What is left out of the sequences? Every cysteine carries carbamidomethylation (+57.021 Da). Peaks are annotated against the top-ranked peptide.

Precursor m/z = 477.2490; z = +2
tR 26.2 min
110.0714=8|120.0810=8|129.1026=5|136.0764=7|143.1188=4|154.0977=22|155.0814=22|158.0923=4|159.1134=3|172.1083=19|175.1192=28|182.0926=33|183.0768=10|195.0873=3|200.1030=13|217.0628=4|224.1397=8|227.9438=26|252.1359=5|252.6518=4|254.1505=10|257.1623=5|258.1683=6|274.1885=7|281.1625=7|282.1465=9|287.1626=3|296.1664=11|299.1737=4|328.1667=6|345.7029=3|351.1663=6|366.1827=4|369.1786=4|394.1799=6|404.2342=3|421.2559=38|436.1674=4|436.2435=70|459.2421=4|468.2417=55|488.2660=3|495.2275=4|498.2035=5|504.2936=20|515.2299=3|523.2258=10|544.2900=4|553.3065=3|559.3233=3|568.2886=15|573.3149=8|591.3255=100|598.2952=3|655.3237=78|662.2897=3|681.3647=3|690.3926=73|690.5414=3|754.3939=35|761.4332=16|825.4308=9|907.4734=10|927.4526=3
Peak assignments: 175.1192 (y1) | 274.1885 (y2) | 421.2559 (y3) | 568.2886 (y4) | 655.3237 (y5) | 328.1667 (y5²⁺) | 754.3939 (y6) | 825.4308 (y7) | 200.1030 (b2) | 299.1737 (b3) | 158.0923 (y1-NH3) | 257.1623 (y2-NH3) | 404.2342 (y3-NH3) | 504.2936 (y4-CH4SO) | 591.3255 (y5-CH4SO) | 296.1664 (y5-CH4SO²⁺) | 690.3926 (y6-CH4SO) | 761.4332 (y7-CH4SO) | 182.0926 (b2-H2O) | 183.0768 (b2-NH3) | 281.1625 (b3-H2O) | 282.1465 (b3-NH3) | 369.1786 (b4-NH3) | 515.2299 (b5-H2O) | 172.1083 (a2) | 468.2417 (precursor-H2O²⁺) | 394.1799 (int(M[+15.9949]FV)) | 120.0810 (Imm-F)
Possible sequences:
1) QAVSM[+15.9949]FVR | 0.99
Modified residues: oxidation on M5
Calculated monoisotopic mass: 952.4800 Da
Share of listed intensity explained: 67%
Cleavages seen: 7 of 7
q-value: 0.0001
Protein match: Alpha-aminoadipic semialdehyde dehydrogenase (Aldh7a1, Q9DBF1)
Precursor neutral mass: 952.483 Da
Stretches of unproven order: none

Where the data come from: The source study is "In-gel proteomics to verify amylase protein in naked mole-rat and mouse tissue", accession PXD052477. Organisms in this study: Mus musculus and Heterocephalus glaber. Recorded for this sample: extract: in-gel tryptic digest. Cleaved with trypsin. Acquisition: HCD on Orbitrap Exploris 480.